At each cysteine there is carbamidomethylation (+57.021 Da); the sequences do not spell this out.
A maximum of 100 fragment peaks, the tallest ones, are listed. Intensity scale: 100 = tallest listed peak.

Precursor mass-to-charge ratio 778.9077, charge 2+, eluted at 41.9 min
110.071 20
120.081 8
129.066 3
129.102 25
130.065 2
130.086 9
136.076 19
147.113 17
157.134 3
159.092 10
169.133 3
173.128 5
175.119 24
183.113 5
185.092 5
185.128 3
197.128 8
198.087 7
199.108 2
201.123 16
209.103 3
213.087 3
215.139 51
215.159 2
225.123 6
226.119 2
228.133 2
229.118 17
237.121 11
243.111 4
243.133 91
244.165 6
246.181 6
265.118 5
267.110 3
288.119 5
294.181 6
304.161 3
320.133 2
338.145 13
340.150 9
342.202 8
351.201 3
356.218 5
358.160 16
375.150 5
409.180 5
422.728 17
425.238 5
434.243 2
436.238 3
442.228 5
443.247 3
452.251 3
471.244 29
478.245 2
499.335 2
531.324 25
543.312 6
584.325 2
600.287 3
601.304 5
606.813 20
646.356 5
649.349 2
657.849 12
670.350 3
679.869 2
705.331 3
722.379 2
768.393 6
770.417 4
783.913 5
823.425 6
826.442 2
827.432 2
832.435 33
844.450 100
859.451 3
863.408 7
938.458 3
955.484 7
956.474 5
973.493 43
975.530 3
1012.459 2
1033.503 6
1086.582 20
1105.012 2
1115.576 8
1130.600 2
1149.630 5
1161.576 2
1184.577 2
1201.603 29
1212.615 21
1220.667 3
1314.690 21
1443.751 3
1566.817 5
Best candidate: IEIDIEPTDKVER
Confidence in the match: high
Elemental formula: C67H113N17O25
Monoisotopic mass: 1555.8094 Da
Explained intensity: 58%
Bond coverage: 9 of 12
Species: Homo sapiens
Neutral mass: 1555.801 Da
Ion assignments:
175.119	y1
199.108	internal PT
201.123	internal ID-28
215.139	a2
225.123	b2-18
229.118	internal ID
243.133	b2
304.161	y2
340.150	internal EID-18
342.202	internal IDI
356.218	b3
358.160	internal EID
422.728	y7^2
442.228	internal PTDK
443.247	a4
471.244	b4
478.245	y8-18^2
531.324	y4
584.325	b5
601.304	y10^2
646.356	y5
657.849	y11^2
826.442	y7-18
827.432	y7-17
844.450	y7
955.484	y8-18
956.474	y8-17
973.493	y8
1086.582	y9
1184.577	y10-17
1201.603	y10
1314.690	y11

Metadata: Sample: Homo sapiens. The method of fragmentation was HCD.